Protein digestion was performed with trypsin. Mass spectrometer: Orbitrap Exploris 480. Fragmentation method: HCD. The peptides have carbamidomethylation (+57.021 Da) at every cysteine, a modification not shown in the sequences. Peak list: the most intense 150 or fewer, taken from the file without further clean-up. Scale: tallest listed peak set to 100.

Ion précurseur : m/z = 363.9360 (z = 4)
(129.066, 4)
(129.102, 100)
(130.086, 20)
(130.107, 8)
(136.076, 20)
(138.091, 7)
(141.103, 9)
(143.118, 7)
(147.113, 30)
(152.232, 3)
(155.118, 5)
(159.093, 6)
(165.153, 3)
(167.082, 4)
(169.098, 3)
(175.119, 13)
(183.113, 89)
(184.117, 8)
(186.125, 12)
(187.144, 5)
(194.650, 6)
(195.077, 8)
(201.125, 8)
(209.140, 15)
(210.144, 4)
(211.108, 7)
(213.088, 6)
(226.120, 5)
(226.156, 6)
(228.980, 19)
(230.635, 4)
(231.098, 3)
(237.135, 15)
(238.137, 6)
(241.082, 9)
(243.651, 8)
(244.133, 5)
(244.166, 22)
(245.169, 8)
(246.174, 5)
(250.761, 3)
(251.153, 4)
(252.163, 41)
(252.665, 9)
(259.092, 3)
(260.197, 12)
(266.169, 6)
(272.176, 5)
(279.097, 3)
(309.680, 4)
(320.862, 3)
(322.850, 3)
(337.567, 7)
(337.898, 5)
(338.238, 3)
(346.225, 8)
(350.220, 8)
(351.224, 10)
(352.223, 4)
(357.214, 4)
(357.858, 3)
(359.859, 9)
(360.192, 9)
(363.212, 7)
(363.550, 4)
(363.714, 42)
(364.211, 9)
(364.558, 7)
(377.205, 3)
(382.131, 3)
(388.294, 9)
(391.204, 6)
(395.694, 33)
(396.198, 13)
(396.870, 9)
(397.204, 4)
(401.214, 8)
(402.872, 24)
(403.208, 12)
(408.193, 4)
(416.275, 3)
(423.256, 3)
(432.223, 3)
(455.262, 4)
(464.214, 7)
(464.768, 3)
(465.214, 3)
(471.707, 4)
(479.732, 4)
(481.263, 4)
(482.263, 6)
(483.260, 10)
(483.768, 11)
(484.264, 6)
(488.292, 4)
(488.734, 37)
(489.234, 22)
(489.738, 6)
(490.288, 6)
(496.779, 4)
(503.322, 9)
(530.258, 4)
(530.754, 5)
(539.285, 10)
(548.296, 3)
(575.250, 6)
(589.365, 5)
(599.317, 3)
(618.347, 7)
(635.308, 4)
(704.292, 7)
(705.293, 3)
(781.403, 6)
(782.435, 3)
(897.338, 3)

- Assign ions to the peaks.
  129.102 → y1-H2O
130.086 → y1-NH3
130.107 → y1-H2O isotope
136.076 → Y immonium
147.113 → y1
194.650 → y3 2+
201.125 → a2
211.108 → b2-H2O
243.651 → y4-NH3 2+
252.163 → y4 2+
252.665 → y4 2+ isotope
260.197 → y2
309.680 → y5 2+
322.850 → y8 3+
357.214 → int(DKI)
388.294 → y3
391.204 → y6 2+
455.262 → y7 2+
464.214 → int(GKYD)
465.214 → int(GKYD) isotope
483.768 → y8 2+
503.322 → y4
539.285 → y9-H2O 2+
548.296 → y9 2+
618.347 → y5
781.403 → y6

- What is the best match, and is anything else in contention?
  {"EVEEGKYDDKIK": 0.99}

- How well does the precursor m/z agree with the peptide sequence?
  The error is +0.3 ppm relative to the theoretical m/z of 363.9359.

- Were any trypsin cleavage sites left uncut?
  Uncut after K6 and K10; total 2.